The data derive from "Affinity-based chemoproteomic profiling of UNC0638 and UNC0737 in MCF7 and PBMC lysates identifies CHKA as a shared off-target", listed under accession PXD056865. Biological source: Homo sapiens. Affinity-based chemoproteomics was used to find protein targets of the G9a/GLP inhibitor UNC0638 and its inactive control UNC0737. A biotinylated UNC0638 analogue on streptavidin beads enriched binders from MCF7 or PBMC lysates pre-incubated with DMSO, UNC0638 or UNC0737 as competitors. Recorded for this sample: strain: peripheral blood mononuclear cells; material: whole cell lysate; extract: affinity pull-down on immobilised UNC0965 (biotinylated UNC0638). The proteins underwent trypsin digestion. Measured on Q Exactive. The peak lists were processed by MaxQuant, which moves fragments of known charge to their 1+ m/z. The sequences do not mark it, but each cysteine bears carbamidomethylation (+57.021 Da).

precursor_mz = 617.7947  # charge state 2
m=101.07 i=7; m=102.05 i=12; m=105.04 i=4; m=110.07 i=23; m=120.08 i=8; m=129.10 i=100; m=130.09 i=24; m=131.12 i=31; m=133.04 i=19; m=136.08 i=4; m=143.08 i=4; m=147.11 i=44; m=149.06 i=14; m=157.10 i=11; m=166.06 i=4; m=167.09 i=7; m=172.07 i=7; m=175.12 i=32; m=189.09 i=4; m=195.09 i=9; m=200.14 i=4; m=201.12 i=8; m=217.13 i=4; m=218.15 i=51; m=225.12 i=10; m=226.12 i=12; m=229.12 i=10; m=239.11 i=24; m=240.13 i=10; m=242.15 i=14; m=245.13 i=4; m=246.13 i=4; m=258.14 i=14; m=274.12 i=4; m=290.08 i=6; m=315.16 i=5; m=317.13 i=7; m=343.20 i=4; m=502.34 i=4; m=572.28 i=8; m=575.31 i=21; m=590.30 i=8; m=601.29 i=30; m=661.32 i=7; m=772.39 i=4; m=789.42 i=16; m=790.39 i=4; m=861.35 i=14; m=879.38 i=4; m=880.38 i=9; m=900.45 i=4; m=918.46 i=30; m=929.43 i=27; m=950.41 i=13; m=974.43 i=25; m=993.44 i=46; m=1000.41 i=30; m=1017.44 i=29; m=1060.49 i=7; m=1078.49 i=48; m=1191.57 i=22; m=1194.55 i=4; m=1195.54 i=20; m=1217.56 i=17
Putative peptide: [Carbamyl]-LCESNRVDAK, fairly high
Chemical formula: C48H83N17O19S
Backbone bonds with an ion: 5 of 9
Protein's organism: Homo sapiens
Order not fixed by the main ion series: S4-D8
What each peak is: 102.05 imm(E), 129.10 a1, 130.09 y1-NH3, 133.04 imm(C(cam)), 147.11 y1, 157.10 b1, 200.14 y2-H2O, 201.12 y2-NH3, 218.15 y2, 290.08 int(CE), 315.16 y3-H2O, 317.13 b2, 772.39 y7-NH3, 789.42 y7, 900.45 y8-H2O, 918.46 y8, 1000.41 b8-NH3, 1017.44 b8, 1060.49 y9-H2O, 1078.49 y9